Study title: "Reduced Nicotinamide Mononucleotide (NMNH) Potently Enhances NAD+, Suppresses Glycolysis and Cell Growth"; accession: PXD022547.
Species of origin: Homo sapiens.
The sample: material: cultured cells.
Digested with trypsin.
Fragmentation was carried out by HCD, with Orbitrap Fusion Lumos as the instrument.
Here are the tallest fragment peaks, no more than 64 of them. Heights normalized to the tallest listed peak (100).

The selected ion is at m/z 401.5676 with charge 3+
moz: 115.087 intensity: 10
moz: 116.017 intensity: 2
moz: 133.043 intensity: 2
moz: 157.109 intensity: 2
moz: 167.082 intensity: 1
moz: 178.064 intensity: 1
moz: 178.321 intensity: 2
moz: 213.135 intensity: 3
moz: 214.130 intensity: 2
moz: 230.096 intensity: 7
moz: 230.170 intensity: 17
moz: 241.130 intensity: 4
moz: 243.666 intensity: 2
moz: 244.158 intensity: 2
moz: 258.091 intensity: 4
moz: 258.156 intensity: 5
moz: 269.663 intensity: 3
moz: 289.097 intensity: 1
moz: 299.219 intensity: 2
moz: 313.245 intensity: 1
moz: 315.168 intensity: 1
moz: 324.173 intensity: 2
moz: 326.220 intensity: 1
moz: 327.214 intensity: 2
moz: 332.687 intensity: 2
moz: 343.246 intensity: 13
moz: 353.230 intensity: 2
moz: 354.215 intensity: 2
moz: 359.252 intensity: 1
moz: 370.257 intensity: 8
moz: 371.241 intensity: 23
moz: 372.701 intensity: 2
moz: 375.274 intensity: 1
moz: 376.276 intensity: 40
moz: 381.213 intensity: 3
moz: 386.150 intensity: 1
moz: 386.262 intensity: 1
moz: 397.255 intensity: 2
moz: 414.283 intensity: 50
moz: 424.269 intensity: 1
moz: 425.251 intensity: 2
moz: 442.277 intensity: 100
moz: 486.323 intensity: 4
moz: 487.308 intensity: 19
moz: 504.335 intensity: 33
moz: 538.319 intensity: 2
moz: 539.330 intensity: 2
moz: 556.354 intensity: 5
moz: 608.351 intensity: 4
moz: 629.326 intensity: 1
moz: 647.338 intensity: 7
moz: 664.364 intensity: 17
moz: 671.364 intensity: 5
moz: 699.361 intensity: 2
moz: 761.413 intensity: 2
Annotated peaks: {"y1 +K[+229.1629]": 376.276, "y2 +Q": 504.335, "y3 +C[+57.0215]": 664.364, "y3^2": 332.687, "y4 +P": 761.413, "y4^2": 381.213, "b2 +RT": 258.156, "b3 +I": 371.241, "b4 +A": 442.277, "b5 +P": 539.330, "b6 +C[+57.0215]": 699.361, "y1-17": 359.252, "y2-18": 486.323, "y2-17": 487.308, "y2-17^2": 244.158, "y3-17": 647.338, "y3-17^2": 324.173, "y4-17^2": 372.701, "b2-17": 241.130, "b3-18": 353.230, "b3-17": 354.215, "b4-18": 424.269, "b4-17": 425.251, "a3": 343.246, "a4": 414.283, "a6": 671.364, "int PC[+57.0215]-28": 230.096, "int PC[+57.0215]": 258.091, "int C[+57.0215]Q": 289.097, "int PC[+57.0215]Q": 386.150, "Imm-C(cam)": 133.043, "cleaved tag": 230.170}
Sequence: RTIAPC[+57.0215]QK[+229.1629], almost certain, 99%
Modifications: carbamidomethylation on C6 and a TMT 6/10/11-plex tag on K8
Formula: C48[13C]4H92N15[15N]O14S
Monoisotopic mass: 1201.6804 Da
Precursor error: +0.5 ppm
Matched intensity: 86%
Bond coverage: 6 of 7
Protein match: Stress-70 protein, mitochondrial (HSPA9, P38646)
Position in protein: 361-368
Neutral mass: 1201.681 Da
Order taken from the database: R1-T2